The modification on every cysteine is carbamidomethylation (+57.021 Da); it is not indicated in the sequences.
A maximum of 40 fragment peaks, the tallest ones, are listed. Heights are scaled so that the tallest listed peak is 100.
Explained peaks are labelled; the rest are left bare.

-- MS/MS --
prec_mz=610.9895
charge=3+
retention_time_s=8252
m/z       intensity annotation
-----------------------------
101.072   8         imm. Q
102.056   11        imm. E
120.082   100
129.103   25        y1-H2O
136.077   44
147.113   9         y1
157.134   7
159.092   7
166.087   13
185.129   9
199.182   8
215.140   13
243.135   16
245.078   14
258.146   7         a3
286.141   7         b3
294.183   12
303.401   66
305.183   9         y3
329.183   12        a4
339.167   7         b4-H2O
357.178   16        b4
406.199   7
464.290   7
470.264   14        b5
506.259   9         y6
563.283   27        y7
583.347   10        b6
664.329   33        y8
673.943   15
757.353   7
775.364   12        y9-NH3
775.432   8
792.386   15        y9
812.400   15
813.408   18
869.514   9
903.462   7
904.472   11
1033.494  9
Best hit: N[+0.9840]GIALLIDEVQTGGGSTGK
How sure: 0.95
Modified residues: deamidation on N1 | Elemental formula: C77H131N21O30 | Calculated monoisotopic mass: 1829.9371 Da | Precursor mass error: +5.2 ppm | Explained intensity: 36% | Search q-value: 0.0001

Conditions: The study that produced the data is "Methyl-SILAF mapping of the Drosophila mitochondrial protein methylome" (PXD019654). The material is from Drosophila melanogaster. Larvae grown on holidic food with light or isotope-labelled serine; total larval proteins reduced, alkylated, trypsin-digested, desalted on C18; LC-MS/MS on Q Exactive HF. The enzyme used for digestion was trypsin. Fragmentation used: HCD.